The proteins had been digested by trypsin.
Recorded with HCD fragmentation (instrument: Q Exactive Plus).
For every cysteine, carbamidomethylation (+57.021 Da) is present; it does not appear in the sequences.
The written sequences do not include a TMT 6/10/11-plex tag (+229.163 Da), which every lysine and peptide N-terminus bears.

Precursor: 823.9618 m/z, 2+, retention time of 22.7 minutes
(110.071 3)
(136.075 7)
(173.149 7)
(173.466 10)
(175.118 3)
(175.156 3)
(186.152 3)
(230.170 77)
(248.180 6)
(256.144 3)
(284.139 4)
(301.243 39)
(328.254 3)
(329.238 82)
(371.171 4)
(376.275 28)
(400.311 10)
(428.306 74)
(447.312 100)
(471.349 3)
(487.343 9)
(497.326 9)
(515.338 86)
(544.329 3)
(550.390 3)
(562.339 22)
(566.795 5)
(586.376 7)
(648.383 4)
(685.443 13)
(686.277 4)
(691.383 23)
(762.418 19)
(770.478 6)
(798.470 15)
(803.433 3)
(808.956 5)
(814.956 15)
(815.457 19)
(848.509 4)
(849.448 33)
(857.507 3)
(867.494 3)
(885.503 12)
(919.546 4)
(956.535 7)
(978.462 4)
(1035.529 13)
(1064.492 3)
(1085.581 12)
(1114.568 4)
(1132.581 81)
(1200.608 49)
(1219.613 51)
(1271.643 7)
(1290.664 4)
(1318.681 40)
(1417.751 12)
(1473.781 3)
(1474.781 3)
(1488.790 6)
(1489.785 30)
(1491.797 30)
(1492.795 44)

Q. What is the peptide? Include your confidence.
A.
- VVSPWSAEDAK - 99%

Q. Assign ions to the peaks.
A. y2 (447.312); b3 (515.338); b1 (329.238); y8 (1132.581); cleaved tag (230.170); b2 (428.306); y9 (1219.613); b9 (1200.608); y10 (1318.681); a1 (301.243); y6 (849.448); y1 (376.275); y4 (691.383); y3 (562.339); precursor-H2O 2+ isotope (815.457); y5 (762.418); b5 (798.470); precursor-H2O 2+ (814.956); y7 (1035.529); b8 (1085.581); b6 (885.503); a2 (400.311); b3-H2O (497.326); a3 (487.343); b10 (1271.643); b7 (956.535); a5 (770.478); y8 2+ (566.795); internal PW (284.139); internal SPW (371.171); y8-H2O (1114.568); internal PWSAED (686.277); internal PW-CO (256.144); a6 (857.507); y3-H2O (544.329); b6-H2O (867.494)

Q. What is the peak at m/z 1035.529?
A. Peak m/z 1035.529 -> y7: the last 7 residues (WSAEDAK), charge 1+.